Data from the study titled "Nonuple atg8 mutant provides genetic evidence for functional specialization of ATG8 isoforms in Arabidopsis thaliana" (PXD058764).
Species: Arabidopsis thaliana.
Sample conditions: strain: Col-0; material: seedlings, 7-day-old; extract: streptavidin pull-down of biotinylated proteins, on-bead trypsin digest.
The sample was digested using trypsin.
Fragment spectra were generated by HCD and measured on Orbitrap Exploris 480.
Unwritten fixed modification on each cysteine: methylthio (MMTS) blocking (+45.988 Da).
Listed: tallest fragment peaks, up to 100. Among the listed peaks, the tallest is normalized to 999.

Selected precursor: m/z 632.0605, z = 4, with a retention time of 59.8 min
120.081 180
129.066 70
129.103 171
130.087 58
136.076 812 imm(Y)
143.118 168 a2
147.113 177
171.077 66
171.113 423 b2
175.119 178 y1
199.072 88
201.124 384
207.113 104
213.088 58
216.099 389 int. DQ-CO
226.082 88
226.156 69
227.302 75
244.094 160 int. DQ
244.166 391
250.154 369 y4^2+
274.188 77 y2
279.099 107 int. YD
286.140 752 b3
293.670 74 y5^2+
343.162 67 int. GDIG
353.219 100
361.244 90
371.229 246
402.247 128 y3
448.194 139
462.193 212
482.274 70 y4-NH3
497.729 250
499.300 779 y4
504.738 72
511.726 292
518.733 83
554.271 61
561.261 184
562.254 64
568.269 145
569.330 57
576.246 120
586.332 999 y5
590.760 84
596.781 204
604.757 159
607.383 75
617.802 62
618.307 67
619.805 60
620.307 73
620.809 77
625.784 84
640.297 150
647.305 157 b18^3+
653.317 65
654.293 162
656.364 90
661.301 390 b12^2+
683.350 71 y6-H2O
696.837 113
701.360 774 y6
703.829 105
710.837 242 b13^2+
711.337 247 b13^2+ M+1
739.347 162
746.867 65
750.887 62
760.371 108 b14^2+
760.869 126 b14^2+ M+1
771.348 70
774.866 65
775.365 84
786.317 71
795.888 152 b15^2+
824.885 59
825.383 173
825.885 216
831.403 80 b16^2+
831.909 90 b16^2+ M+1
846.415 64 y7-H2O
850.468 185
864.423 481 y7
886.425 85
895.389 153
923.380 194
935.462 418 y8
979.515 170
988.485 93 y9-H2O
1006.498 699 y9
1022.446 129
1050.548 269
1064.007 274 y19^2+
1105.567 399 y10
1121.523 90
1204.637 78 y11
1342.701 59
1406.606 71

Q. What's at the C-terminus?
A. That is arginine (R).

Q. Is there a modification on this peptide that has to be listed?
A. The answer is no.

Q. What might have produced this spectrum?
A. LGDIGGDQYHQHVVAAYDSPQVR (confidence 99%)

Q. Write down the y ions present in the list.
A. y1, y2, y3, y4, y5, y6, y7, y8, y9, y10, y11 and y19.

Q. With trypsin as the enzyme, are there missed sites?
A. The peptide contains none.

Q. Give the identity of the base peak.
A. It is y5 at m/z 586.332: the last 5 residues (SPQVR), charge 1+.

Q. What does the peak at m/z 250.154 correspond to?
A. Ion: y4^2+. m/z: 250.154. Corresponds to the last 4 residues (PQVR), charge 2+.